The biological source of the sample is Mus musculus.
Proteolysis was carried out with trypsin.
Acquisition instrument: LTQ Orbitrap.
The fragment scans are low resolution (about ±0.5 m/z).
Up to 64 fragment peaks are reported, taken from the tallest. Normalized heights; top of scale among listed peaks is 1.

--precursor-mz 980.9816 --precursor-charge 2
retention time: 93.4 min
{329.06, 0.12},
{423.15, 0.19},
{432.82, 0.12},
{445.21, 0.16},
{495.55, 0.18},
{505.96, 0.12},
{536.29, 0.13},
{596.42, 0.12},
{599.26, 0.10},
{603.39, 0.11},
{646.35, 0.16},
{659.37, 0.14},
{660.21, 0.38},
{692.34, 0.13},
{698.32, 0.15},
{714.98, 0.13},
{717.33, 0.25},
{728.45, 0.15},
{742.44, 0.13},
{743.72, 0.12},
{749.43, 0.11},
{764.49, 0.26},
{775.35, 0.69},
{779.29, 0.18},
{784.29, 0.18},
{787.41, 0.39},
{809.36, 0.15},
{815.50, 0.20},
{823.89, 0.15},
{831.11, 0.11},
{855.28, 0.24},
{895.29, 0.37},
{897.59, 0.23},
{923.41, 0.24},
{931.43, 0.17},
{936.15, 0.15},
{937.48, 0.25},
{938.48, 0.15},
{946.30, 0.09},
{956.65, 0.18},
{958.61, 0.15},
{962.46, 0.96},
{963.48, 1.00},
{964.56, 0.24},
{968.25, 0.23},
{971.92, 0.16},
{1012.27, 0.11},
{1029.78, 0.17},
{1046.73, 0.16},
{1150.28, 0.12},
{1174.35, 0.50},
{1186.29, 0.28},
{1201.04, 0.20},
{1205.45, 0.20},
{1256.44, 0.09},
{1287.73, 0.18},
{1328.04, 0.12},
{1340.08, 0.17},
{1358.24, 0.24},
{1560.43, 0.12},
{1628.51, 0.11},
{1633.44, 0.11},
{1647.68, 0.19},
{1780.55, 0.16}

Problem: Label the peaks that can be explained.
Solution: y6 (775.35) | y10 (1174.35) | b7 (787.41) | y5 (660.21) | b11 (1186.29) | y14 (1647.68) | y11 (1287.73) | y8 (931.43) | parent-H2O++ (971.92) | a6 (646.35) | b16 (1780.55) | y13 (1560.43) | b9-H2O (1012.27) | y4 (603.39)

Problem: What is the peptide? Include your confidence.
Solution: EALSSWLQDGVDGFQFR[Label:13C(6)]
How sure: very high

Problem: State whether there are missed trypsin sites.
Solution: None present.

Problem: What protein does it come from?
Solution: Amino acid transporter heavy chain SLC3A2 (Slc3a2, P10852), residues 226 to 242.